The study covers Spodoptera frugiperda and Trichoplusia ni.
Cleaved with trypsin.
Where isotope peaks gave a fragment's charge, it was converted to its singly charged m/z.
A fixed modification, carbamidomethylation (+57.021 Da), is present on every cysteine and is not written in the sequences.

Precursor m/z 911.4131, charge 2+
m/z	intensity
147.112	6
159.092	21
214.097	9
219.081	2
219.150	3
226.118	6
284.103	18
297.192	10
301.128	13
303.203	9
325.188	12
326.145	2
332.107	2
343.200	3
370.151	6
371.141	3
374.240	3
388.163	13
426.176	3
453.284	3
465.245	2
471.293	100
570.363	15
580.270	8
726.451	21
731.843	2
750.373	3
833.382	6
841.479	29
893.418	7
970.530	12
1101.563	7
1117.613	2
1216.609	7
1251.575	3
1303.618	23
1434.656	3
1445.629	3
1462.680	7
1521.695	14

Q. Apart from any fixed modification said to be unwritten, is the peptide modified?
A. Modified: yes (deamidation on N9).

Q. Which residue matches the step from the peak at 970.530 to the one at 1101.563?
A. Subtraction gives 131.033, which matches the residue mass of methionine (M) (131.040).

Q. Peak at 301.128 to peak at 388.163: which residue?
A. The residue matching the gap of 87.035 is serine (S), residue mass 87.032.

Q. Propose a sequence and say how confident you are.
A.
#1 WNSMSDMEN[Deamidated]GVVPAGVK (secure, 99%)

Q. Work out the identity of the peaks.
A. 147.112: y1; 303.203: y3; 374.240: y4; 471.293: y5; 570.363: y6; 726.451: y8; 841.479: y9; 970.530: y10; 1101.563: y11; 1303.618: y13; 1434.656: y14; 1521.695: y15; 301.128: b2; 388.163: b3; 284.103: b2-NH3; 370.151: b3-H2O; 371.141: b3-NH3; 219.081: internal SM; 226.118: internal PAG; 325.188: internal VPAG; 159.092: Imm-W